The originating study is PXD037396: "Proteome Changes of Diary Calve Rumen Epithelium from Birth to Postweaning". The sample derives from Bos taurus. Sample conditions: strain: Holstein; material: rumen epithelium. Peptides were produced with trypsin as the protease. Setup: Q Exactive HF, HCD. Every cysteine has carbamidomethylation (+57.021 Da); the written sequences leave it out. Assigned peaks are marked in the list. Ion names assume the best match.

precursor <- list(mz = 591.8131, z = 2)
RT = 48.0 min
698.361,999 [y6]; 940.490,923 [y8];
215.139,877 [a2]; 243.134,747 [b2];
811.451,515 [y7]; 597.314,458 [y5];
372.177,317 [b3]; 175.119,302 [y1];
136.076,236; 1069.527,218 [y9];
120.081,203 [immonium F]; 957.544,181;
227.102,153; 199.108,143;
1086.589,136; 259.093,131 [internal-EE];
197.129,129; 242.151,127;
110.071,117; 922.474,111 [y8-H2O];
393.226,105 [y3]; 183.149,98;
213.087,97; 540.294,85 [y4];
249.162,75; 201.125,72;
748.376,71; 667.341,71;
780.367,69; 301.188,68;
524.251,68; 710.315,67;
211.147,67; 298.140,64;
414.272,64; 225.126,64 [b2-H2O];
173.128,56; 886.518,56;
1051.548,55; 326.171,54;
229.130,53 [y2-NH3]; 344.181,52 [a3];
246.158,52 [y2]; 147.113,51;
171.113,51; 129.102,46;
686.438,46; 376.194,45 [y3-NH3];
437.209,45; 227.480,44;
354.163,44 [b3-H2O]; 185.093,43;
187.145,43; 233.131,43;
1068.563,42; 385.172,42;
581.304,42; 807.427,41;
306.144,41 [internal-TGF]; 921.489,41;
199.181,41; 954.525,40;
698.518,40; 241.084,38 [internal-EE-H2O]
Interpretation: LEEITGFFAR [99%]
PTMs: none
Monoisotopic mass: 1181.6081 Da
Bond coverage: 9 of 9
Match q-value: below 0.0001
Source protein: Sulfhydryl oxidase (QSOX1, F1MM32)
Residues: 174-183
Organism: Bos taurus
Order not fixed by the main ion series: none